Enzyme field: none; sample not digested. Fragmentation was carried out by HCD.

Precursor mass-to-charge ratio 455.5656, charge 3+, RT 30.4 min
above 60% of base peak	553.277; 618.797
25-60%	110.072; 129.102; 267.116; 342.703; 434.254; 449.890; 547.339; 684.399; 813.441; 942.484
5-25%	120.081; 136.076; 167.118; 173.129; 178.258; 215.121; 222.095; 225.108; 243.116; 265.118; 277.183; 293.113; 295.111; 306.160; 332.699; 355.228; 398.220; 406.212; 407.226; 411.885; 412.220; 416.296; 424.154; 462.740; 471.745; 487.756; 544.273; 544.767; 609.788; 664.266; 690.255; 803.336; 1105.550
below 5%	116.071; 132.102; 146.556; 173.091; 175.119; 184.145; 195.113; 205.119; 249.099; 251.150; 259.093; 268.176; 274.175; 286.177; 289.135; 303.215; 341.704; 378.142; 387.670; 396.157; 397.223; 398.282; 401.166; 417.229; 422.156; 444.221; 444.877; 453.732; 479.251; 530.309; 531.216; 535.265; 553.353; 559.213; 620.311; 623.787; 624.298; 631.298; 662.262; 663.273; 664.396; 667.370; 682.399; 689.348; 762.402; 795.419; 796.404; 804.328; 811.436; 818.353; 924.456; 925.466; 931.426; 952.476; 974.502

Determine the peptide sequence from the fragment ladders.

A neutral mass of 1363.675 Da follows from the precursor at m/z 455.5656 with charge 3+.

Stepping through the y ions from the C-terminus, beginning from water plus a proton (19.018):
y2 306.160: +287.142 = tentatively M + R, or T + W, order unknown
y3 434.254: +128.094 = K
y4 547.339: +113.085 = L/I
y5 684.399: +137.060 = H
y6 813.441: +129.042 = E
y7 942.484: +129.043 = E
y8 1105.550: +163.066 = Y
From the last y ion to the whole peptide (MH+): 259.13 = tentatively K + M, order unknown

Stepping through the b ions from the N-terminus, beginning from a proton (1.007):
b(n) 818.353: +817.346 = a stretch that the mass alone does not identify
b(n) 931.426: +113.073 = L/I
From the last b ion up to MH+ less water: 415.25 = a stretch that the mass alone does not identify

Partial sequence: [259.13]YEEHLK[287.142]. Read L as L or I.

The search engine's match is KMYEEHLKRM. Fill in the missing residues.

KM accounts for the 259.13 gap (calc. 259.135).
RM accounts for the 287.142 gap (calc. 287.142).
Its calculated mass is 1363.674 Da, and the precursor gives 1363.675.

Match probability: 99%
Fragment assignments:
306.160	y2
434.254	y3
547.339	y4
274.175	y4^2+
684.399	y5
342.703	y5^2+
813.441	y6
407.226	y6^2+
942.484	y7
471.745	y7^2+
1105.550	y8
553.277	y8^2+
618.797	y9^2+
818.353	b6
931.426	b7
289.135	y2-NH3
417.229	y3-NH3
530.309	y4-NH3
667.370	y5-NH3
398.220	y6-H2O^2+
925.466	y7-NH3
462.740	y7-H2O^2+
544.273	y8-H2O^2+
544.767	y8-NH3^2+
609.788	y9-H2O^2+
243.116	b2-NH3
664.266	b5-NH3
401.166	b6-NH3^2+
449.890	parent-NH3^3+
251.150	HL internal
259.093	EE internal
265.118	YE-CO internal
267.116	MY-CO internal
293.113	YE internal
295.111	MY internal
422.156	YEE internal
424.154	MYE internal
559.213	YEEH internal
110.072	immonium H
136.076	immonium Y